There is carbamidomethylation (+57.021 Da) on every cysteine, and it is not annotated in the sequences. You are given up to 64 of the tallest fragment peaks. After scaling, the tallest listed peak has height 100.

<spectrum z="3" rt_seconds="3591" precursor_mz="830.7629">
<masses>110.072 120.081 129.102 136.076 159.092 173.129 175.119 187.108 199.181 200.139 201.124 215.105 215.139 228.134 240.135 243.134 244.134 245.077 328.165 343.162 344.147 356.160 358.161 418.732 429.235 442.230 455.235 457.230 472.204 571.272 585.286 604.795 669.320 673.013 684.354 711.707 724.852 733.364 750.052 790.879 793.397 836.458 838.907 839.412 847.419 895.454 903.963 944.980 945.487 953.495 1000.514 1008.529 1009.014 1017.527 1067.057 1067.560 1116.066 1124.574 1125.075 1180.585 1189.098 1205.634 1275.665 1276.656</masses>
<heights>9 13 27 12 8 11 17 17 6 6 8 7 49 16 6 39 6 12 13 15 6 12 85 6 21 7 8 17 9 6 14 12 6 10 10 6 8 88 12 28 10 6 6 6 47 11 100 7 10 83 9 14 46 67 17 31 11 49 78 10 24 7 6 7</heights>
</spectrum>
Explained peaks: 175.119: y1, 836.458: y6, 418.732: y6²⁺, 604.795: y9²⁺, 669.320: y10²⁺, 733.364: y11²⁺, 790.879: y12²⁺, 847.419: y13²⁺, 903.963: y14²⁺, 953.495: y15²⁺, 1017.527: y16²⁺, 1067.057: y17²⁺, 711.707: y17³⁺, 1124.574: y18²⁺, 750.052: y18³⁺, 1189.098: y19²⁺, 243.134: b2, 358.161: b3, 457.230: b4, 585.286: b5, 684.354: b6, 724.852: y11-NH3²⁺, 838.907: y13-NH3²⁺, 895.454: y14-NH3²⁺, 944.980: y15-NH3²⁺, 1009.014: y16-NH3²⁺, 1116.066: y18-NH3²⁺, 1180.585: y19-NH3²⁺, 1008.529: b9-NH3, 215.139: a2, 429.235: a4, 200.139: VQ-CO internal, 228.134: VQ internal, 245.077: ED internal, 343.162: DVQ internal, 344.147: EDV internal, 442.230: DVQV internal, 472.204: EDVQ internal, 120.081: F immonium, 839.412: y13-NH3²⁺ isotope, 945.487: y15-NH3²⁺ isotope, 1067.560: y17²⁺ isotope, 1125.075: y18²⁺ isotope
Leading candidate: IEDVQVLLDKENEEMLFNRR - 99%
PTMs: none
Molecular formula: C107H176N30O36S
Error: +3.4 ppm
Neutral mass: 2489.267 Da

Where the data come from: The sample was prepared from Homo sapiens. Fragmented by HCD.